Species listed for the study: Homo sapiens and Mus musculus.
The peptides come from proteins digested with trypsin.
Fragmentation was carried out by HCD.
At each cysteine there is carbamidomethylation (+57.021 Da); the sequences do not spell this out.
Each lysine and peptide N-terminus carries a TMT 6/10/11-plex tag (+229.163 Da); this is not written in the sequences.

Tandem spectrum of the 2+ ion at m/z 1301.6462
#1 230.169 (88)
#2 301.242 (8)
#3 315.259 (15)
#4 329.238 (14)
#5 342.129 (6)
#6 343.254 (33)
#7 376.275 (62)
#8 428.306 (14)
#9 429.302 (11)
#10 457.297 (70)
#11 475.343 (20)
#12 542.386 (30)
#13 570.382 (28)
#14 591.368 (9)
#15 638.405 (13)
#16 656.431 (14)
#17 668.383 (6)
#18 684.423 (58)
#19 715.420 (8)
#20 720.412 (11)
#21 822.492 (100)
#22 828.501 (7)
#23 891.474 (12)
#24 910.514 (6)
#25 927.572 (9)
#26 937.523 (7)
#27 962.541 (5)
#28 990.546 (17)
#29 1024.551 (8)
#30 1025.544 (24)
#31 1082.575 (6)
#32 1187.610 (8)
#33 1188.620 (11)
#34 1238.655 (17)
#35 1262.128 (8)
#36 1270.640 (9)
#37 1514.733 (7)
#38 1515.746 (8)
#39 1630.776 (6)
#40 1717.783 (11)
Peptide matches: {"LNINPEDGM[Oxidation]ADYSDPSYVK": 0.99}
Modified residues: oxidation on M9
Mass error: +4.0 ppm
Cleavages seen: 14 of 18
Neutral mass: 2601.278 Da
Annotated peaks: tag ion (230.169), a1 (315.259), int. PED (342.129), b1 (343.254), y1 (376.275), a2 (429.302), b2 (457.297), y2 (475.343), a3 (542.386), b3 (570.382), y3 (638.405), a4 (656.431), b4 (684.423), y5 (822.492), b6 (910.514), y6 (937.523), y7 (1024.551), b7 (1025.544), b8 (1082.575), y8 (1187.610), y8+i (1188.620), b12-CH4SO (1514.733), b12-CH4SO+i (1515.746)